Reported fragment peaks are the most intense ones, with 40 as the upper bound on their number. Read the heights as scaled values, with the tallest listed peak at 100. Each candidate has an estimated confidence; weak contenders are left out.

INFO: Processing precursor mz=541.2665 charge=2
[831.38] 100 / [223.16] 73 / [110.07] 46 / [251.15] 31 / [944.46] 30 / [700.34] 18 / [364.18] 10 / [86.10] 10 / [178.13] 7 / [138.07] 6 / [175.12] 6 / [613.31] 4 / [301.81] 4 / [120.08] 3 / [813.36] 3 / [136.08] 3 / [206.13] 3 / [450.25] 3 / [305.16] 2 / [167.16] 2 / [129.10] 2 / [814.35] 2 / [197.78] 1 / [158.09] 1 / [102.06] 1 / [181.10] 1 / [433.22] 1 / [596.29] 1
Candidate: HIMSYGAFR
Estimated confidence: 99%
Molecular formula: C49H72N14O12S | Monoisotopic mass: 1080.5175 Da | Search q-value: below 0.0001 | Organism: Sordaria macrospora | Observed mass: 1080.518 Da
Peaks accounted for: 831.38 -> y7, 223.16 -> a2, 110.07 -> imm. H, 251.15 -> b2, 944.46 -> y8, 700.34 -> y6, 364.18 -> b3-H2O, 86.10 -> imm. L/I, 175.12 -> y1, 613.31 -> y5, 120.08 -> imm. F, 136.08 -> imm. Y, 450.25 -> y4, 305.16 -> y2-NH3, 814.35 -> y7-NH3, 158.09 -> y1-NH3, 433.22 -> y4-NH3, 596.29 -> y5-NH3

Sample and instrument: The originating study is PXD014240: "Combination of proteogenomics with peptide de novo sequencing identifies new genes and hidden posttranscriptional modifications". The sample comes from Sordaria macrospora. Recorded for this sample: strain: R19027 (wild type); genotype: wild type; genome: PRJNA391581; material: mycelium; time: 7 days; medium: BMM liquid medium; method: trypsin digestion, pH 8. Protease for the digest: trypsin.